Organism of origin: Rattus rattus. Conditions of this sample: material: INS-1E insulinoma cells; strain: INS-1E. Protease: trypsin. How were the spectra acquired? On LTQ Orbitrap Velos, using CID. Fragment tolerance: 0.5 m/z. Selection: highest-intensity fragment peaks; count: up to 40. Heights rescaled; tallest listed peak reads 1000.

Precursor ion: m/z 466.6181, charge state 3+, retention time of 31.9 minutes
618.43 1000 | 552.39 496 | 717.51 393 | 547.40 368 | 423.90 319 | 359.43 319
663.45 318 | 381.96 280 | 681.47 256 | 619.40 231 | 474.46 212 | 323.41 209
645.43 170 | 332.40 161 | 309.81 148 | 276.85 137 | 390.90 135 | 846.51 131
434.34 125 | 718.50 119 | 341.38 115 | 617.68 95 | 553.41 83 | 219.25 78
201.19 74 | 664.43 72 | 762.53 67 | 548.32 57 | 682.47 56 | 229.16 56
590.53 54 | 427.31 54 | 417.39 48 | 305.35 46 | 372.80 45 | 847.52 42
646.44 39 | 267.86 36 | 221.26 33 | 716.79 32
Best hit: (+304.21)-ELAVETK(+304.21) (99%)
Elemental formula: C48[13C]14H108N14[15N]2O19; Monoisotopic mass: 1396.8387 Da; Mass error: -4.5 ppm; Explained intensity: 82%; Backbone bonds with an ion: 6 of 6; Precursor neutral mass: 1396.832 Da
Peak annotations: 276.85 -> y2++ | 309.81 -> b3++ | 341.38 -> y3++ | 359.43 -> b4++ | 381.96 -> y4-H2O++ | 390.90 -> y4++ | 417.39 -> y5-H2O++ | 423.90 -> b5++ | 434.34 -> b1+ | 474.46 -> b6++ | 547.40 -> b2+ | 548.32 -> b2+ M+1 | 552.39 -> y2+ | 553.41 -> y2+ M+1 | 590.53 -> a3+ | 618.43 -> b3+ | 619.40 -> b3+ M+1 | 663.45 -> y3-H2O+ | 681.47 -> y3+ | 682.47 -> y3+ M+1 | 717.51 -> b4+ | 718.50 -> b4+ M+1 | 762.53 -> y4-H2O+ | 846.51 -> b5+ | 847.52 -> b5+ M+1